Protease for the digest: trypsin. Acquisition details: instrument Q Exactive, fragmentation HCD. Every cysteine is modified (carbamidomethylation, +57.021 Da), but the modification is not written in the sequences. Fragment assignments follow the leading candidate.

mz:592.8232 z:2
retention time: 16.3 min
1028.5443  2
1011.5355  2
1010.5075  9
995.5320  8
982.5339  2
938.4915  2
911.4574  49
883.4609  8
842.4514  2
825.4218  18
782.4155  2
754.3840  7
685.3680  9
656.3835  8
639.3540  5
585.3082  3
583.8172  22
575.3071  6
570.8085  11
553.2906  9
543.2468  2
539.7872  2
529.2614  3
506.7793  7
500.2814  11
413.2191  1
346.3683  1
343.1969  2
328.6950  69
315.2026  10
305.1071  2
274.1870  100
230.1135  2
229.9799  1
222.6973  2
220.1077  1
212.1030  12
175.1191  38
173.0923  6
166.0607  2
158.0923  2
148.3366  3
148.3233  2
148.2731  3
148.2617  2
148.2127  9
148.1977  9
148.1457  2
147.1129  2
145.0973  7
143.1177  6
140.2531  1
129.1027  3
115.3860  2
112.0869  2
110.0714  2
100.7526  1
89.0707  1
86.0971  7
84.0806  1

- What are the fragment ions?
  y1 +R = 175.1191 | y2 +V = 274.1870 | y4 +PE = 500.2814 | y5 +R = 656.3835 | y5²⁺ = 328.6950 | y7 +AD = 842.4514 | y9²⁺ +GI = 506.7793 | b2 +AT = 173.0923 | b3 +G = 230.1135 | b4 +I = 343.1969 | b6 +AD = 529.2614 | b7 +R = 685.3680 | b8 +P = 782.4155 | b9 +E = 911.4574 | y1-NH3 = 158.0923 | y5-NH3 = 639.3540 | y6-NH3 = 754.3840 | y7-NH3 = 825.4218 | y9-NH3 = 995.5320 | b3-H2O = 212.1030 | a2 = 145.0973 | a4 = 315.2026 | a9 = 883.4609 | parent-H2O²⁺ = 583.8172 | immonium L/I = 86.0971 | immonium R-NH3 = 112.0869

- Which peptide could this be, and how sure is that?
  ATGIADRPEVR, 0.99